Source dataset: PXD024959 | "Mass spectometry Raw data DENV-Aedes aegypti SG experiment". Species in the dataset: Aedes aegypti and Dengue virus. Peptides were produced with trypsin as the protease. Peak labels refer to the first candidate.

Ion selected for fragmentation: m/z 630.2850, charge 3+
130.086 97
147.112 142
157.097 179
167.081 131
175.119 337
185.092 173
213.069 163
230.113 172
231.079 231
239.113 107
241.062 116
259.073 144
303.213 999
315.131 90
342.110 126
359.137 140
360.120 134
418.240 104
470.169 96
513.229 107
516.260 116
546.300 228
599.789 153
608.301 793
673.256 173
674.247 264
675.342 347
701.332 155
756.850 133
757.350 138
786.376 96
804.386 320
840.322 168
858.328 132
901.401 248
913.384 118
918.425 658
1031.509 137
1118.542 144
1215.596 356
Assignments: 175.119 is y1 +R; 303.213 is y2 +K; 418.240 is y3 +D; 546.300 is y4 +Q; 675.342 is y5 +E; 804.386 is y6 +E; 918.425 is y7 +N; 1031.509 is y8 +L; 516.260 is y8(2+); 1118.542 is y9 +S; 1215.596 is y10 +P; 608.301 is y10(2+); 701.332 is y12(2+) +GE; 359.137 is b3 +C[+57.0215]PT; 674.247 is b6 +Q[+0.9840]GE; 858.328 is b8 +PS; 786.376 is y6-18; 901.401 is y7-17; 599.789 is y10-17(2+); 756.850 is y13-18(2+); 470.169 is b4-18; 840.322 is b8-18; 157.097 is int. PS-28; 167.081 is int. PS-18; 185.092 is int. PS; 757.350 is y13-18(2+) 13C
Match: C[+57.0215]PTQ[+0.9840]GEPSLNEEQDKR
Confidence: fair
Lower-ranked matches: C[+57.0215]PTQGEPSLNEEQDKR as its M+1 isotope - speculative
The extra dalton could be deamidation or an isotope peak.
Observed mass: 1887.833 Da